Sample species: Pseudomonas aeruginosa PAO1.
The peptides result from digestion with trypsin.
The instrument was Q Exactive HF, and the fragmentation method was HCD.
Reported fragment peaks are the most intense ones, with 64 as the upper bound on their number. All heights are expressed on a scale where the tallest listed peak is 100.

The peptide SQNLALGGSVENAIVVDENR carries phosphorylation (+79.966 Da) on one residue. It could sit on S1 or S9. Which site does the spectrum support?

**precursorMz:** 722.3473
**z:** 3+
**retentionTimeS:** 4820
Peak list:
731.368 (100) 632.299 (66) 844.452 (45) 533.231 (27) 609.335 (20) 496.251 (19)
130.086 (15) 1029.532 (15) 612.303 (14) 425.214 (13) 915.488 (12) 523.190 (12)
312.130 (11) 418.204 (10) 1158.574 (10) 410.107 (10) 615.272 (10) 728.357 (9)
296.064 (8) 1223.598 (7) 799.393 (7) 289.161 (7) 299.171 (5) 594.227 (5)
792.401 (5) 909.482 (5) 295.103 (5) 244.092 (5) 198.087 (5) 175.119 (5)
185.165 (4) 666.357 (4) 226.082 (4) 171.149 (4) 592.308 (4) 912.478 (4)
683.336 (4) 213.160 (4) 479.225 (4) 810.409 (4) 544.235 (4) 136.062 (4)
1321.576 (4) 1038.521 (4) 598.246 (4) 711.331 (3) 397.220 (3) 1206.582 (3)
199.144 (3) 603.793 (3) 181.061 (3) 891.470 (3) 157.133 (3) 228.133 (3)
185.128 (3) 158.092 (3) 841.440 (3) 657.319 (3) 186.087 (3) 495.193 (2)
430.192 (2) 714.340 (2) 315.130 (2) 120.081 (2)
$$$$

The ions b2 at 296.064, b3 at 410.107 and b4 at 523.190 fit S1 and not S9. The modified site is S1, giving S(+79.97)QNLALGGSVENAIVVDENR.

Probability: 99%
Assignments:
m/z 157.133: int. LA-CO
m/z 158.092: y1-NH3
m/z 171.149: int. VV-CO
m/z 175.119: y1
m/z 185.128: int. LA
m/z 185.165: int. IV-CO
m/z 186.087: int. NA
m/z 198.087: b2-H3PO4
m/z 199.144: int. VV
m/z 213.160: int. IV
m/z 226.082: int. EN-H2O
m/z 228.133: int. NL
m/z 244.092: int. EN
m/z 289.161: y2
m/z 296.064: b2
m/z 299.171: int. NLA
m/z 312.130: b3-H3PO4
m/z 315.130: int. ENA
m/z 410.107: b3
m/z 418.204: y3
m/z 425.214: b4-H3PO4
m/z 430.192: int. SVEN
m/z 495.193: a4
m/z 496.251: b5-H3PO4
m/z 523.190: b4
m/z 533.231: y4
m/z 594.227: b5
m/z 609.335: b6-H3PO4
m/z 615.272: y5-NH3
m/z 632.299: y5
m/z 666.357: b7-H3PO4
m/z 714.340: y6-NH3
m/z 731.368: y6
m/z 810.409: b9-H3PO4
m/z 844.452: y7
m/z 909.482: b10-H3PO4
m/z 915.488: y8
m/z 1029.532: y9
m/z 1038.521: b11-H3PO4
m/z 1158.574: y10
m/z 1223.598: b13-H3PO4
m/z 1321.576: b13